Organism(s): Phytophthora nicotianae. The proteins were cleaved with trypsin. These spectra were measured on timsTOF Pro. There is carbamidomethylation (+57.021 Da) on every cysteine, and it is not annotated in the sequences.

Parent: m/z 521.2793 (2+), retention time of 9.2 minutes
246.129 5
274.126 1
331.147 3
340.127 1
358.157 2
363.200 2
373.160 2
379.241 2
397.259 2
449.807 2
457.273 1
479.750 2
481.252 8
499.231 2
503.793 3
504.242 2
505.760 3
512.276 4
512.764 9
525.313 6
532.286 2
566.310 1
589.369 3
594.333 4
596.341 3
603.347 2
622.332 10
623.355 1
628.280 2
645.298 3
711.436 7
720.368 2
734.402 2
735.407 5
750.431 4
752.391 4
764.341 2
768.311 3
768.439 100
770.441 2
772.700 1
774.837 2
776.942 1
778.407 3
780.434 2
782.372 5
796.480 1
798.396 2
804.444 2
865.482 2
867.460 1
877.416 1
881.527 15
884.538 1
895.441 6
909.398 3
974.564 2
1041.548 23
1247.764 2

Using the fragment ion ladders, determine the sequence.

Precursor at m/z 521.2793 and 2+, hence neutral mass 1040.544 Da.

y ladder, starting at 19.018 for water plus a proton, read from the C-terminus:
y ion 397.259: +378.241 = a gap, not read here
y ion 525.313: +128.054 = Q
y ion 768.439: +243.126 = a gap that may be D + K, or R + S (this step gives no order)
y ion 881.527: +113.088 = L/I
MH+ exceeds the last y ion by 160.02, corresponding to C(+57.02)

b series from the N-terminal end, starting value H+ (1.007):
b2 274.126: +273.119 = a gap that may be C(+57.02) + L/I, or S + W (this step gives no order)
b3 331.147: +57.021 = G
b ion 645.298: +314.151 = a gap that may be Q + W (this step gives no order)
b ion 782.372: +137.074 = H
b ion 895.441: +113.069 = L/I
Gap from the last b ion to MH+ - H2O: 128.10 = K

b 331.147 plus y 525.313 differs from the neutral mass plus two protons by 186.10 = a gap that may be W, or S + V (this step gives no order)

What the steps support is CLG[gap 186.10]QHLK; they leave the rest open. Any L could be I.

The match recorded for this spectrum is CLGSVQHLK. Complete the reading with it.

SV weighs 186.100, for the gap of 186.10.
The whole peptide comes to 1040.544 Da, against 1040.544 measured.

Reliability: 99%
Identified fragments: 246.129 -> a2 | 274.126 -> b2 | 331.147 -> b3 | 397.259 -> y3 | 499.231 -> b5-H2O | 512.276 -> precursor-H2O^2+ | 512.764 -> precursor-NH3^2+ | 525.313 -> y4 | 628.280 -> b6-NH3 | 645.298 -> b6 | 750.431 -> y7-H2O | 764.341 -> b7-H2O | 768.439 -> y7 | 782.372 -> b7 | 867.460 -> a8 | 881.527 -> y8 | 895.441 -> b8